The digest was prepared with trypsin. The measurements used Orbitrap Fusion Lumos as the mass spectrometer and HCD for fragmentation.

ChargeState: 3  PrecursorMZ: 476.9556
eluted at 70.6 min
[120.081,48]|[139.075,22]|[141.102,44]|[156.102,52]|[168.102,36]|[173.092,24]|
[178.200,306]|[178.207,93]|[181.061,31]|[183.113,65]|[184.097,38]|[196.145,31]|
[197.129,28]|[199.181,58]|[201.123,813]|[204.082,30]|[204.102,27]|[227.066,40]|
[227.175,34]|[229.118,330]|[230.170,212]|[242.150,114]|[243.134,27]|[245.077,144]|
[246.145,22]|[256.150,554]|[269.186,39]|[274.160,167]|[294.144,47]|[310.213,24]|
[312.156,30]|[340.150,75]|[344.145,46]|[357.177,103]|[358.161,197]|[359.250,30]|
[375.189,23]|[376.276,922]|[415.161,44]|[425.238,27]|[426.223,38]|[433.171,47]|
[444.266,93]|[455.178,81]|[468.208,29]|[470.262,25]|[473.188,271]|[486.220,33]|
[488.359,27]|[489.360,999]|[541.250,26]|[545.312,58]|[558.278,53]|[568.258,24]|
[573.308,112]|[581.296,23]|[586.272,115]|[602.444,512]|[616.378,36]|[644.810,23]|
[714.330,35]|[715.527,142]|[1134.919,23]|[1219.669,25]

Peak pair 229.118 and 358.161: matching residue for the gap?
Gap of 129.043 observed, consistent with residue mass 129.043 for glutamate (E).

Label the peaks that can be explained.
  376.276 y1
  489.360 y2
  602.444 y3
  715.527 y4
  229.118 b2
  358.161 b3
  473.188 b4
  586.272 b5
  714.330 b6
  359.250 y1-NH3
  340.150 b3-H2O
  455.178 b4-H2O
  568.258 b5-H2O
  201.123 a2
  558.278 a5
  199.181 internal IL-CO
  227.066 internal ED-H2O
  227.175 internal IL
  242.150 internal LQ
  243.134 internal LE
  245.077 internal ED
  357.177 internal DLQ
  470.262 internal DLQI
  486.220 internal EDLQ
  230.170 whole tag

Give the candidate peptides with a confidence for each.
DLEDLQILIK[TMT6plex]
Confidence in the match: 99%
Lower-ranked matches: none

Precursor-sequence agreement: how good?
The theoretical value, m/z 476.9552, yields a relative error of +0.8 ppm.